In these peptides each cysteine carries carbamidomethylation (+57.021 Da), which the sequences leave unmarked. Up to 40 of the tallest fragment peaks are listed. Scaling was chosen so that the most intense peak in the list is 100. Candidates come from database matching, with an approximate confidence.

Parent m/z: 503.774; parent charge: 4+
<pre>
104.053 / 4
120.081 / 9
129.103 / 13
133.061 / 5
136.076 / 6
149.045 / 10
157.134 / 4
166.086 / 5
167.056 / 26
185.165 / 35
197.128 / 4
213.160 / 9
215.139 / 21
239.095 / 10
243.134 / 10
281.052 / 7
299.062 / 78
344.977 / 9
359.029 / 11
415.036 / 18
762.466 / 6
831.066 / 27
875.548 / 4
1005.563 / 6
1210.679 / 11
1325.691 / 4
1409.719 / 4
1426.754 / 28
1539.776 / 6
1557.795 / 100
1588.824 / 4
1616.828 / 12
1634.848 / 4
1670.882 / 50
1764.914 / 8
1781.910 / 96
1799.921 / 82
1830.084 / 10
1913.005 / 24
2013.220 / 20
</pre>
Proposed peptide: VIEIMTDRGSGKKRGFAF, probability 90%
Mods: none; Formula: C89H146N26O25S; Calculated mass: 2011.0673 Da; Stretches of unproven order: T6-D7, R8-A17
Peak labels: y14 at 1557.795; y16-H2O at 1781.910; y16 at 1799.921; y15 at 1670.882; a2 at 185.165; y13 at 1426.754; y17 at 1913.005; internal-IE-CO at 215.139; y11 at 1210.679; internal-IE at 243.134; b2 at 213.160; imm. F at 120.081; y14-H2O at 1539.776; y1 at 166.086; y13-NH3 at 1409.719; imm. M at 104.053

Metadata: In terms of species, the sample is from Mus musculus. Digestion protocol: none (no protease). Acquisition instrument: Q Exactive.